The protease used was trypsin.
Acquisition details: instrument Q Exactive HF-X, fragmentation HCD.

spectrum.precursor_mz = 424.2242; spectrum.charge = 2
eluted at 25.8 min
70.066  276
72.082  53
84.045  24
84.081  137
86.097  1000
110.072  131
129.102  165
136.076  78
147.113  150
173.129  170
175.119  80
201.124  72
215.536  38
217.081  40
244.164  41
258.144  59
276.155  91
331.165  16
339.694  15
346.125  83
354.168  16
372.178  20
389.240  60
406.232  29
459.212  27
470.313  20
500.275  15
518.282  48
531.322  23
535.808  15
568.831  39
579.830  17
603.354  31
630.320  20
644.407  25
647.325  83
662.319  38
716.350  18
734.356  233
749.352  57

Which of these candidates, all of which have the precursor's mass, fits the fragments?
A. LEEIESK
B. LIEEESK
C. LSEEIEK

C - LSEEIEK. Matched b and y ions: 3 for A, 2 for B and 8 for C.

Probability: 99%
Explained peaks:
- immonium L/I, 86.097
- y6, 734.356
- a2, 173.129
- y1-H2O, 129.102
- y1, 147.113
- immonium K-NH3, 84.081
- y2, 276.155
- y5, 647.325
- internal-SEE, 346.125
- b2, 201.124
- y3, 389.240
- y2-H2O, 258.144
- y4, 518.282
- internal-SE, 217.081
- b4, 459.212
- immonium E-H2O, 84.045
- internal-EEI, 372.178
- y6-H2O, 716.350
- internal-EEI-H2O, 354.168
- y4-H2O, 500.275